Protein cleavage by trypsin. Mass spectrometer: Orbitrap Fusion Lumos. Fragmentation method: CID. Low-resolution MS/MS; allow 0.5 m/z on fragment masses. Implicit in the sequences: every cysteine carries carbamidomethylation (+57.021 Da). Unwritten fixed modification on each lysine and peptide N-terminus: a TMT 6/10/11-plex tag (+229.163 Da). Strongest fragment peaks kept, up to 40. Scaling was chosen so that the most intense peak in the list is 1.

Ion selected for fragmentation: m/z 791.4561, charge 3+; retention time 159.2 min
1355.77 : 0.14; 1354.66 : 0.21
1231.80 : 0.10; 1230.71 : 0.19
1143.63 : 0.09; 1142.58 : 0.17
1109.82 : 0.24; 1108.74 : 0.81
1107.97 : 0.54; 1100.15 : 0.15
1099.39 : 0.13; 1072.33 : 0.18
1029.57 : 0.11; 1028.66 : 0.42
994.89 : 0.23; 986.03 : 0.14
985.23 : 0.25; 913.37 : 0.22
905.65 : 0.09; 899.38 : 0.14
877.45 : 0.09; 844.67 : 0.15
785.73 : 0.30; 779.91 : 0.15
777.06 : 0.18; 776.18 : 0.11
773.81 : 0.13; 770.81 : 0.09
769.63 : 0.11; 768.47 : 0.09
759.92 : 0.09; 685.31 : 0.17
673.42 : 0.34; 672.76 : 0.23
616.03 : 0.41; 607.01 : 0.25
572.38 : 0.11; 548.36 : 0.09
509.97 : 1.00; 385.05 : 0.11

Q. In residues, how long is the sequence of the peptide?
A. Its length is 17 residues.

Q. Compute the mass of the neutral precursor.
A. In daltons, 2371.346, from (m/z − 1.00728) × 3.

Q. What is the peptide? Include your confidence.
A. SSPAITLENPDIKYPLR
ID confidence: very strong

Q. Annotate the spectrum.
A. 509.97 (y6(2+)) | 548.36 (y4) | 607.01 (y8-H2O(2+)) | 616.03 (y8(2+)) | 672.76 (y9(2+)) | 685.31 (b5) | 768.47 (b6-H2O) | 785.73 (precursor-H2O(3+)) | 844.67 (y12(2+)) | 899.38 (b7) | 905.65 (y5) | 913.37 (b13(2+)) | 985.23 (y15(2+)) | 994.89 (b14(2+)) | 1028.66 (y16(2+)) | 1099.39 (b16(2+)) | 1142.58 (b9) | 1143.63 (b9 M+1) | 1230.71 (y8) | 1231.80 (y8 M+1) | 1354.66 (b11) | 1355.77 (b11 M+1)